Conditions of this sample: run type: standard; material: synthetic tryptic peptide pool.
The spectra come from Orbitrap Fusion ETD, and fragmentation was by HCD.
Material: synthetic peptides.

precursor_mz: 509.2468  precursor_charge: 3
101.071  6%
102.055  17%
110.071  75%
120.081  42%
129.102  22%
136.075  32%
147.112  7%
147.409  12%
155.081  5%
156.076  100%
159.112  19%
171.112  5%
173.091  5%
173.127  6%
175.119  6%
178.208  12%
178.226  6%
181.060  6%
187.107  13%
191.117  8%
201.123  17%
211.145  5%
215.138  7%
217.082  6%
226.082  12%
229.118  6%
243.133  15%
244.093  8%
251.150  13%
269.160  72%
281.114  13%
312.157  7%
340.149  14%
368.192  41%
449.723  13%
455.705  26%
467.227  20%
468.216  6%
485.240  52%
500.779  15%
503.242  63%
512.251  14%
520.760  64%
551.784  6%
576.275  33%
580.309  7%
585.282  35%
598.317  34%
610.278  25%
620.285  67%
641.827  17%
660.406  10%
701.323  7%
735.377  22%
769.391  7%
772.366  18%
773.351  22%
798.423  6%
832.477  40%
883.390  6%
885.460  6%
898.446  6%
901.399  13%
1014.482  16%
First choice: QDLEAAYHITDIH
Estimated confidence: very strong
PTMs: none
Precursor mass error: -1.5 ppm
Explained intensity: 73%
Bond coverage: 9 of 12
Precursor neutral mass: 1524.719 Da
Order not shown by the fragments: Q1-D2, T10-D11
Fragment matches: 101.071 a1 | 102.055 E immonium | 110.071 H immonium | 136.075 Y immonium | 156.076 y1 | 201.123 int DL-28 | 215.138 int IT | 217.082 int TD | 226.082 b2-18 | 229.118 int DL | 243.133 int LE | 244.093 b2 | 251.150 y2-18 | 269.160 y2 | 340.149 b3-17 | 368.192 y6(2+) | 449.723 y7(2+) | 455.705 b8-18(2+) | 467.227 y4-18 | 485.240 y4 | 503.242 p-18(3+) | 512.251 b9-18(2+) | 520.760 y9(2+) | 576.275 y10-18(2+) | 580.309 y5-18 | 585.282 y10(2+) | 598.317 y5 | 610.278 b6-18 | 620.285 b11-18(2+) | 641.827 y11(2+) | 735.377 y6 | 773.351 b7-18 | 898.446 y7